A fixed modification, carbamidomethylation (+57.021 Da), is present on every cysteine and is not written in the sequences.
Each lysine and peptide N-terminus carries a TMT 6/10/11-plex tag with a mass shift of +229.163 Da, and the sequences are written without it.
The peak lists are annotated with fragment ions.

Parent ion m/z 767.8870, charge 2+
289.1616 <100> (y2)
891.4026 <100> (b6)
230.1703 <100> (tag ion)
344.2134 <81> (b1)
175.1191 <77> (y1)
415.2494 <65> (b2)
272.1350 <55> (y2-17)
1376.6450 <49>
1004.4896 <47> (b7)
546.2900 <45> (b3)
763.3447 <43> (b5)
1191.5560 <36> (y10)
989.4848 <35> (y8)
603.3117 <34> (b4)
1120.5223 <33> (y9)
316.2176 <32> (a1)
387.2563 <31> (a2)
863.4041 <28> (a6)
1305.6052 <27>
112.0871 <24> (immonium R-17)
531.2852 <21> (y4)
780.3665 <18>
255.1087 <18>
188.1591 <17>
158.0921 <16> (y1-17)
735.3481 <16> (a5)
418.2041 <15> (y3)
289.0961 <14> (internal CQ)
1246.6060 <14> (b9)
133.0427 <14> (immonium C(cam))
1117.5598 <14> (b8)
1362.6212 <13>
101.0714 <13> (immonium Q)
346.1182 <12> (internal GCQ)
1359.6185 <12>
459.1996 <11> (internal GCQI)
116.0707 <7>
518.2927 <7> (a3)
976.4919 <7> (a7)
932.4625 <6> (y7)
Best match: NAMGCQILENR, probability 99%
PTMs: only the fixed ones | Chemical formula: C59[13C]4H108N19[15N]O20S2 | Cleavages seen: 10 of 10 | Protein: Tyrosine-protein kinase BTK (BTK, Q06187) | Species: Homo sapiens | Measured neutral mass: 1533.759 Da

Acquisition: This one is from Homo sapiens. Enzymatic digestion was performed using trypsin.